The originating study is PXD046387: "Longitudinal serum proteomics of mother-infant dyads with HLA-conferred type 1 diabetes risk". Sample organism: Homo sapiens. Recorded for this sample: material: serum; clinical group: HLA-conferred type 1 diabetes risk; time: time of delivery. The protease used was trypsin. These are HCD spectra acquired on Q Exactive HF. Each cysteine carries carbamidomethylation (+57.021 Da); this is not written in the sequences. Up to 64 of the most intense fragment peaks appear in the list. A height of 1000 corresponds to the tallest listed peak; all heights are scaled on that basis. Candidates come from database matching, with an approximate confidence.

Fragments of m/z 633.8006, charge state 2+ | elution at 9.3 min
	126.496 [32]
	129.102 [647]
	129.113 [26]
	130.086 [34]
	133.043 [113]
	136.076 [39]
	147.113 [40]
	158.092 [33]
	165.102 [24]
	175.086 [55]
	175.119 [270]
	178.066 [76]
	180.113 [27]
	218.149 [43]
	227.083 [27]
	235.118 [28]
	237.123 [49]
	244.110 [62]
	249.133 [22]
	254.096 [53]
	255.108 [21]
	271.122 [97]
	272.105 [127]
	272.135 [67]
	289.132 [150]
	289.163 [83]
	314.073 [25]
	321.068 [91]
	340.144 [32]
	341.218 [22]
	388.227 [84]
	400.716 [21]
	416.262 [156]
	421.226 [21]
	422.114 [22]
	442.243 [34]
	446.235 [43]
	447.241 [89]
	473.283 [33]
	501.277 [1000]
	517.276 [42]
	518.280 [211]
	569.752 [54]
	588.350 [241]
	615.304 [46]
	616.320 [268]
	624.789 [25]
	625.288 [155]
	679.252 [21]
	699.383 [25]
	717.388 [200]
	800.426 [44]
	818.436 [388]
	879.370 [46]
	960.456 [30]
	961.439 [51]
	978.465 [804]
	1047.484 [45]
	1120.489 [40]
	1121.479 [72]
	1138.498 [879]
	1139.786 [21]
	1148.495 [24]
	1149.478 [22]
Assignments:
ion	m/z
y1+	175.119
y2+	289.163
y3+	388.227
y5+	588.350
y6+	717.388
y7+	818.436
y8+	978.465
y9+	1138.498
y9++	569.752
b2+	289.132
b5+	679.252
b7+	879.370
y1-NH3+	158.092
y2-NH3+	272.135
y6-H2O+	699.383
y7-H2O+	800.426
y7-H2O++	400.716
y8-H2O+	960.456
y8-NH3+	961.439
y9-H2O+	1120.489
y9-NH3+	1121.479
b2-H2O+	271.122
b2-NH3+	272.105
precursor-H2O++	624.789
precursor-NH3++	625.288
internal CC	321.068
internal CCT	422.114
Imm-R	129.113
Imm-C(cam)	133.043
Rank 1: KCCTESLVNR
ID confidence: very high, 99%
Could also be: none
Modified residues: only the fixed ones
Calculated mass: 1265.5856 Da
Mass error: +0.8 ppm
Matched intensity: 56%
Cleavages seen: 8 of 9
Measured neutral mass: 1265.587 Da
Cleavage: one end was not made by the enzyme